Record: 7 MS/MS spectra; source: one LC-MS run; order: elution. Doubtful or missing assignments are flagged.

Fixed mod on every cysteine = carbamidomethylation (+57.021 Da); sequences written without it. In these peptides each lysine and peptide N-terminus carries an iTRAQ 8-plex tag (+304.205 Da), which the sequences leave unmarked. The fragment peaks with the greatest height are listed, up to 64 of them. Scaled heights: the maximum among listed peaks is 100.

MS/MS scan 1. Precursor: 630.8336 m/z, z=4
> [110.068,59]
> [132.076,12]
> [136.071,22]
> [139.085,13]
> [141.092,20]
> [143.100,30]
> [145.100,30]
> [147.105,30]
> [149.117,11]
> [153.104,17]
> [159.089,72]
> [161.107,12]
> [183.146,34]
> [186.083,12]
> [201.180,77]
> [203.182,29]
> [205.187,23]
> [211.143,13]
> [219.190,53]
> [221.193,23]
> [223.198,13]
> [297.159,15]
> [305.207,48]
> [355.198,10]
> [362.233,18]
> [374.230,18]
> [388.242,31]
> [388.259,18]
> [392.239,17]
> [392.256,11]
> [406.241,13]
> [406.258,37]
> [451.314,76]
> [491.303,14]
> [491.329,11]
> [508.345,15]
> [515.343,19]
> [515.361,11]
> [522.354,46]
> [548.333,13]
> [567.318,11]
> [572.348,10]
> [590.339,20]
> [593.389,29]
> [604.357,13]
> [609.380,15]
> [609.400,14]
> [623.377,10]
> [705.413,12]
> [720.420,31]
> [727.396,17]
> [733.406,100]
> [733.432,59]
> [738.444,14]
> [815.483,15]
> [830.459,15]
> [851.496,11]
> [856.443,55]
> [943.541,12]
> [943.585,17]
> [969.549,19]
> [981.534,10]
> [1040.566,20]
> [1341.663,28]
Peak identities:
  451.314 y1 +K
  522.354 y2 +A
  593.389 y3 +A
  406.258 b1 +T
  590.339 b3 +PS
  727.396 b4 +H
  856.443 b5 +E
  1040.566 b7 +LA
  1341.663 b9 +WD
  355.198 b4-H2O++
  110.068 imm. H
  159.089 imm. W
Peptide: TPSHELAWDVGTGSGQAAK (prob. 99%)
Matched intensity: 29%; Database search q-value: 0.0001

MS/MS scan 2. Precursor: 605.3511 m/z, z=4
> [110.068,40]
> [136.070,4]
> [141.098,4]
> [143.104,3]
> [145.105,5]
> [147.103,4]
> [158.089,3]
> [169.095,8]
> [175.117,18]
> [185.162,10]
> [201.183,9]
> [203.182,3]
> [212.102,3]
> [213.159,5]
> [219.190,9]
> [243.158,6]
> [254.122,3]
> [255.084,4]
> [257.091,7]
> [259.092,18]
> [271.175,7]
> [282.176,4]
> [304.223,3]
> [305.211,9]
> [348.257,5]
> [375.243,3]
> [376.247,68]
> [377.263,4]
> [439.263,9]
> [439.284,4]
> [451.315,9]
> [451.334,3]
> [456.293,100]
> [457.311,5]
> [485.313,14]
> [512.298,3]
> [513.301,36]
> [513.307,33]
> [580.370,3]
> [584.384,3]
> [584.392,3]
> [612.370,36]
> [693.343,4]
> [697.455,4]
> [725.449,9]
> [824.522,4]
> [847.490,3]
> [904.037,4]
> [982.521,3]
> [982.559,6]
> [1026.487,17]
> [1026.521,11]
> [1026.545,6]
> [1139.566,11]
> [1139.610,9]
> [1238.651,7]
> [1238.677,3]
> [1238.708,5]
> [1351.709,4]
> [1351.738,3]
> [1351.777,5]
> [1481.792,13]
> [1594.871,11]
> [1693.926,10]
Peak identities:
  175.117 y1 +R
  456.293 y4 +PAL
  982.521 y9
  1481.792 y14
  1594.871 y15 +I
  1693.926 y16 +V
  376.247 b1 +A
  513.307 b2 +H
  612.370 b3 +V
  725.449 b4 +I
  824.522 b5 +V
  158.089 y1-NH3
  271.175 y2-NH3
  439.263 y4-NH3
  348.257 a1
  485.313 a2
  584.384 a3
  169.095 int. PA
  185.162 int. VI-CO
  212.102 int. PN
  213.159 int. VI
  110.068 imm. H
  305.211 tag ion
Peptide: AHVIVIGATNRPNSIDPALR (prob. 90%)
Matched intensity: 61%; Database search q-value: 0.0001

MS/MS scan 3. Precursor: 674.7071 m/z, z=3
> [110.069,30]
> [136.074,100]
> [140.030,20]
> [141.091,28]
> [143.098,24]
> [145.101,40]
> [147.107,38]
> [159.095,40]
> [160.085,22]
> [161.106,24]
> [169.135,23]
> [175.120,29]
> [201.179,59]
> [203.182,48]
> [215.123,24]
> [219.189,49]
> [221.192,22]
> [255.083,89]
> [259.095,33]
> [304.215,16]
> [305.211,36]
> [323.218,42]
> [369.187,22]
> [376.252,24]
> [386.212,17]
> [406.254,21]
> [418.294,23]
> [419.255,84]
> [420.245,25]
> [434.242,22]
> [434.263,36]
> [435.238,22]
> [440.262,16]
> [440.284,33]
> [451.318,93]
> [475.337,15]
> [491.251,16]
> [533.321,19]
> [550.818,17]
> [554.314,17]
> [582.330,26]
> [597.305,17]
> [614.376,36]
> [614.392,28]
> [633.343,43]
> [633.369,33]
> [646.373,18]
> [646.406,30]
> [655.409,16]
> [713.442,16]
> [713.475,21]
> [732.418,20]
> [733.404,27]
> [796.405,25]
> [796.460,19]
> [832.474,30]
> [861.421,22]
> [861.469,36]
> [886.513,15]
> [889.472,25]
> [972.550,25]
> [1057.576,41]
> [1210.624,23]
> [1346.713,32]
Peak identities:
  451.318 y1 +K
  614.376 y2 +Y
  713.442 y3 +V
  434.263 b1 +E
  533.321 b2 +V
  646.406 b3 +L
  832.474 b5 +GE
  1210.624 b9
  406.254 a1
  136.074 imm. Y
  305.211 tag ion
Peptide: EVLGEGTYGVVYK (prob. 90%)
Matched intensity: 22%; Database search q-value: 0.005; Organism: Arachis hypogaea

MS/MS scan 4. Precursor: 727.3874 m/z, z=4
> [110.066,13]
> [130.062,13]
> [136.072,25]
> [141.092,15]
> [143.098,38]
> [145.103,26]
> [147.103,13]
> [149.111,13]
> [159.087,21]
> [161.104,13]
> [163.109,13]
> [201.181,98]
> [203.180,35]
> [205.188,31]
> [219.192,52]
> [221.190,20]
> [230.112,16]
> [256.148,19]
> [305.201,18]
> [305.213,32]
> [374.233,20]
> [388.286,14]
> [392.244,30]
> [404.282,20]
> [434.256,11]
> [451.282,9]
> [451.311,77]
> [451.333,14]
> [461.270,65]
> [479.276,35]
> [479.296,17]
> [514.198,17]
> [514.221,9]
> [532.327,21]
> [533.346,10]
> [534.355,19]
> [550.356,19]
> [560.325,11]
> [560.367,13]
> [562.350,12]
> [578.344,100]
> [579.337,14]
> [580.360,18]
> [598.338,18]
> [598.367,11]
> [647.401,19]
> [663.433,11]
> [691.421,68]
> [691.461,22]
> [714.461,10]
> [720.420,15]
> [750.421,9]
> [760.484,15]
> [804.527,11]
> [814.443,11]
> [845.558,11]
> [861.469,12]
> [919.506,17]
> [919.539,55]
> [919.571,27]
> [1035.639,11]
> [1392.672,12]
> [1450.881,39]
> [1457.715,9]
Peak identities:
  451.311 y1 +K
  814.443 y4 +TDM[+15.9949]
  392.244 b1 +S
  479.276 b2 +S
  578.344 b3 +V
  691.421 b4 +L
  804.527 b5 +L
  919.539 b6 +D
  1450.881 b8 +VK
  534.355 y2-CH4SO
  461.270 b2-H2O
  560.325 b3-H2O
  451.282 a2
  550.356 a3
  663.433 a4
  647.401 int. DVK
  760.484 int. LDVK
  305.213 tag ion
Peptide: SSVLLDVKPWDDETDM[+15.9949]K (prob. 98%)
Matched intensity: 41%; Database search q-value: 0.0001; Organism: Arachis hypogaea

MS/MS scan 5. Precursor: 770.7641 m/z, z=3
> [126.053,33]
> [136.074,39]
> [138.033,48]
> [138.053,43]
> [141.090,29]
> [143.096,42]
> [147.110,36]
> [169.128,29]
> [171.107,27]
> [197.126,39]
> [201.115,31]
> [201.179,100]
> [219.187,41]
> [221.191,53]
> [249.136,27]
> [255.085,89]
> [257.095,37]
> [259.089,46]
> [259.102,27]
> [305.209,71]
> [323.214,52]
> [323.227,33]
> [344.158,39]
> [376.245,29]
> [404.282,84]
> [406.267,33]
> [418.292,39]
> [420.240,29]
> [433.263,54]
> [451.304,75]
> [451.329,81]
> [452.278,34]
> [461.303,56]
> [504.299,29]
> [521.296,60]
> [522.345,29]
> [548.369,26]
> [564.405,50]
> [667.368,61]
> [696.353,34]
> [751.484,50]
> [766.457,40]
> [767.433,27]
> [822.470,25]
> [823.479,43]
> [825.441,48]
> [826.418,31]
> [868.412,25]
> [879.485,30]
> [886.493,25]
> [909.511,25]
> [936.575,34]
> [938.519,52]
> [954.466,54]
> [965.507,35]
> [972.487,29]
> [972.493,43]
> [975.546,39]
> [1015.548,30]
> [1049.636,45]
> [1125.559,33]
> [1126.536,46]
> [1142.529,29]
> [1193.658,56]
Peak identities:
  564.405 y2 +LK
  822.470 y12++
  433.263 b1 +Q
  504.299 b2 +A
  667.368 b3 +Y
  1193.658 b8
  452.278 y5-H2O++
  136.074 imm. Y
  305.209 tag ion
Peptide: QAYVGLQEPVEDLLK (prob. 90%)
Matched intensity: 15%; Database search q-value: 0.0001; Organism: Arachis hypogaea

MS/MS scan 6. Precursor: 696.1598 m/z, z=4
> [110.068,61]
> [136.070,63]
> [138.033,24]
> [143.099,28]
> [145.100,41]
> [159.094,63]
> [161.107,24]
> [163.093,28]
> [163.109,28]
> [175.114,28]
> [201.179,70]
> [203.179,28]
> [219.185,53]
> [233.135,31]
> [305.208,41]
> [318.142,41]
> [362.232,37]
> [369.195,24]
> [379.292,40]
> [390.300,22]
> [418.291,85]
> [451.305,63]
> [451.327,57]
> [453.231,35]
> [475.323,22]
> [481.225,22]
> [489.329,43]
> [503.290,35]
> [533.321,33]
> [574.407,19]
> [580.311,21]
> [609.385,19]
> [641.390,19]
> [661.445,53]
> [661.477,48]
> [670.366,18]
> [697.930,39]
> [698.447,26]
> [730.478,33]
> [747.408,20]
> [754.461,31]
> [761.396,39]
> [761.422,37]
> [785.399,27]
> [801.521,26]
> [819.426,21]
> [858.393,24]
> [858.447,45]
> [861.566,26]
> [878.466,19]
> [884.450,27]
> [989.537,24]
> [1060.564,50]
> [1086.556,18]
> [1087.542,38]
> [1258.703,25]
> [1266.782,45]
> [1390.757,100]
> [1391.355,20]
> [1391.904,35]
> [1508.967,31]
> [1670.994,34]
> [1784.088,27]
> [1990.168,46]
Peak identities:
  451.327 y1 +K
  661.445 y3 +PI
  861.566 y5 +SL
  1266.782 b6
  697.930 b7++ +Q
  754.461 b8++ +I
  1670.994 b9 +Y
  1784.088 b10 +L
  1990.168 b12-H2O
  1391.355 prec++
  110.068 imm. H
Peptide: KISSLEQIYLHSLPIK (prob. 30%); else another sequence or form (prob. 70%)

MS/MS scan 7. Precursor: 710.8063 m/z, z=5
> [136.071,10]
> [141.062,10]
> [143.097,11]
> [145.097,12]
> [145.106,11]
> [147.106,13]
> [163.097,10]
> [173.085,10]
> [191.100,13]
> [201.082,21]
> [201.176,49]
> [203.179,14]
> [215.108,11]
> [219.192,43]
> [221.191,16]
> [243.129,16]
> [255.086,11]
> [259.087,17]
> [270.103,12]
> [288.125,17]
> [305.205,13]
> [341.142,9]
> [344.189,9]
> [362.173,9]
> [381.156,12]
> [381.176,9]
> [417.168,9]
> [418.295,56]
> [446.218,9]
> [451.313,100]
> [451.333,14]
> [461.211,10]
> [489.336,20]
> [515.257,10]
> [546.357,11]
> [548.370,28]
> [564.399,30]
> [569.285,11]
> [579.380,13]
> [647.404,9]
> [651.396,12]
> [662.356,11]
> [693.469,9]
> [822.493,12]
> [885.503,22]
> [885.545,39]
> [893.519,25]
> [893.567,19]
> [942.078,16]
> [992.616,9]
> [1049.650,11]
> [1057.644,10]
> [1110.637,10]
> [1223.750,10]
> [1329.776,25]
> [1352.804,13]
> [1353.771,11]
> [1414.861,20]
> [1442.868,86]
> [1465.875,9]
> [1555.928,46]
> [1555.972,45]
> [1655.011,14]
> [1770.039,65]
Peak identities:
  451.313 y1 +K
  564.399 y2 +L
  822.493 y4 +EE
  893.519 y5 +A
  418.295 b1 +L
  489.336 b2 +A
  546.357 b3 +G
  647.404 b4 +T
  1329.776 b11
  1442.868 b12 +L
  1555.928 b13 +I
  1655.011 b14 +V
  1770.039 b15 +D
  942.078 b16++ +I
  1057.644 b8-NH3
  1414.861 a12
Peptide: LAGTATVRPSALIVDIFGTEALGVAEELK (prob. 99%)
Matched intensity: 43%; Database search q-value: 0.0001; Organism: Arachis hypogaea

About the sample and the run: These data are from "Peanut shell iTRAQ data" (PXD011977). This one is from Arachis hypogaea. The sample: run type: fraction series; material: shell; extract: high-pH reversed-phase peptide fraction; itraq channels: mixed treatment conditions. The protease here was trypsin. Measured on TripleTOF 5600.